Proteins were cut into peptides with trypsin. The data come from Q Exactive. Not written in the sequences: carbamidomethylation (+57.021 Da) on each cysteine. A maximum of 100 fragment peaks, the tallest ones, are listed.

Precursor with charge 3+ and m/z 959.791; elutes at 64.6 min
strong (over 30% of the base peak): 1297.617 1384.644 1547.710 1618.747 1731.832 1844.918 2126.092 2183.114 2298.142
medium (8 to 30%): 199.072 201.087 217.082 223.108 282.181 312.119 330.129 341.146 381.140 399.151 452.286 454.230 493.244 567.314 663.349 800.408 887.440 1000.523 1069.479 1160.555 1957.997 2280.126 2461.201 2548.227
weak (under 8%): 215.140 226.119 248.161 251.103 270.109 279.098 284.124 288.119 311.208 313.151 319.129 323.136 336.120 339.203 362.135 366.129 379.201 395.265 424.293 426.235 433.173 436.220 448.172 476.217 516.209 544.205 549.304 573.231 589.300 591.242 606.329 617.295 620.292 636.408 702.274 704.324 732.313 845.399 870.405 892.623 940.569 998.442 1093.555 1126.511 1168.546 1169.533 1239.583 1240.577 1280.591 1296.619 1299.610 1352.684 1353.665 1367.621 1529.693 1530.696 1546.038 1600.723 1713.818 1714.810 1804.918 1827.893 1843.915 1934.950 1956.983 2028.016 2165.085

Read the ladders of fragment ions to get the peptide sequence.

Precursor m/z 959.791 at 3+ works out to 2876.351 Da neutral mass.

For the y series, read from the C-terminus and start from water plus a proton (19.018):
y2 248.161: +229.143 = a gap that fits K + T (order open)
y3 379.201: +131.040 = M
y4 493.244: +114.043 = N
y5 606.329: +113.085 = L/I
y6 663.349: +57.020 = G
y7 800.408: +137.059 = H
y8 887.440: +87.032 = S
y9 1000.523: +113.083 = L/I
y10 1160.555: +160.032 = C(+57.02)
y11 1297.617: +137.062 = H
y12 1384.644: +87.027 = S
y13 1547.710: +163.066 = Y
y14 1618.747: +71.037 = A
y15 1731.832: +113.085 = L/I
y16 1844.918: +113.086 = L/I
y17 1957.997: +113.079 = L/I
y19 2126.092: +168.095 = a gap that fits A + P (order open)
y20 2183.114: +57.022 = G
y21 2298.142: +115.028 = D
y22 2461.201: +163.059 = Y
y23 2548.227: +87.026 = S
Subtracting the last y ion from MH+: 329.13 = an open gap

b-ion ladder, read starting at the N-terminus, from a single proton (1.007):
b2 201.087: +200.080 = a gap that fits A + E (order open)
b3 330.129: +129.042 = E

So far the sequence reads [200.080 Da]ESYDG[168.095 Da]LLLAYSHCLSHGLNM[229.143 Da], with masses in place of the unread parts. Any L could be I.

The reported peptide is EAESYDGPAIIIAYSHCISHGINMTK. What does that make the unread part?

Gap 200.080 -> EA (200.080)
Gap 168.095 -> PA (168.090)
Gap 229.143 -> TK (229.143)
Calculated mass 2876.347 Da; observed 2876.351 Da.

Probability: 0.99
Ion assignments:
y_2: 248.161
y_3: 379.201
y_4: 493.244
y_5: 606.329
y_6: 663.349
y_7: 800.408
y_8: 887.440
y_9: 1000.523
y_10: 1160.555
y_11: 1297.617
y_12: 1384.644
y_13: 1547.710
y_14: 1618.747
y_15: 1731.832
y_16: 1844.918
y_17: 1957.997
y_19: 2126.092
y_20: 2183.114
y_21: 2298.142
y_22: 2461.201
y_23: 2548.227
b_2: 201.087
b_3: 330.129
y_4-NH3: 476.217
y_5-NH3: 589.300
y_11-NH3: 1280.591
y_12-NH3: 1367.621
y_13-H2O: 1529.693
y_13-NH3: 1530.696
y_14-H2O: 1600.723
y_15-H2O: 1713.818
y_15-NH3: 1714.810
y_16-NH3: 1827.893
y_20-H2O: 2165.085
y_21-H2O: 2280.126
b_3-H2O: 312.119
b_4-H2O: 399.151
int ES-H2O: 199.072
int ES: 217.082
int SY-CO: 223.108
int GPA: 226.119
int SY: 251.103
int DGP: 270.109
int YD: 279.098
int PAI: 282.181
int AES: 288.119
int YDG: 336.120
int GPAI: 339.203
int DGPA: 341.146
int SYD: 366.129
int PAII: 395.265
int YDGP: 433.173